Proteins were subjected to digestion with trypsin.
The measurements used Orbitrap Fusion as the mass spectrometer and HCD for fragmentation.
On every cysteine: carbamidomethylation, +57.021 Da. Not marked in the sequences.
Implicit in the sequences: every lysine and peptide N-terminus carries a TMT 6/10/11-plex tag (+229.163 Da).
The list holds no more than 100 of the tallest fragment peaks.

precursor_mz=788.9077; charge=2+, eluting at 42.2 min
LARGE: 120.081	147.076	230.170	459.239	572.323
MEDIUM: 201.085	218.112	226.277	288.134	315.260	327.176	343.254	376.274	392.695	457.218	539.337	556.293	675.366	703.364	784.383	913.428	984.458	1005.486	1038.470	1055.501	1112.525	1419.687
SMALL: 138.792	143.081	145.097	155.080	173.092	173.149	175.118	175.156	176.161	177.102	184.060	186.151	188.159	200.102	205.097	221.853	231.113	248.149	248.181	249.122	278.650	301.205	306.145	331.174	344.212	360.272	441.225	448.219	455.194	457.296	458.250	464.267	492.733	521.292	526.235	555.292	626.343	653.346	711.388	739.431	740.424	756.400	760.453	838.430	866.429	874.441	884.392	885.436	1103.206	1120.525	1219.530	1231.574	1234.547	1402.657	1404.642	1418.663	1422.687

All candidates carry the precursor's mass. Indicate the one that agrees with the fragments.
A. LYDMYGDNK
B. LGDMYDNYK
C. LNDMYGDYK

Answer: C
Looking at matched b and y ions, we get 3 for A, 5 for B and 13 for C.

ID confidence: 99%
Peak labels: 230.170 [cleaved tag], 315.260 [a1], 343.254 [b1], 376.274 [y1], 457.296 [b2], 539.337 [y2], 555.292 [b3-17], 572.323 [b3], 675.366 [a4], 703.364 [b4], 711.388 [y4], 838.430 [a5], 866.429 [b5], 874.441 [y5], 1005.486 [y6], 1038.470 [b7], 1120.525 [y7], 1234.547 [y8]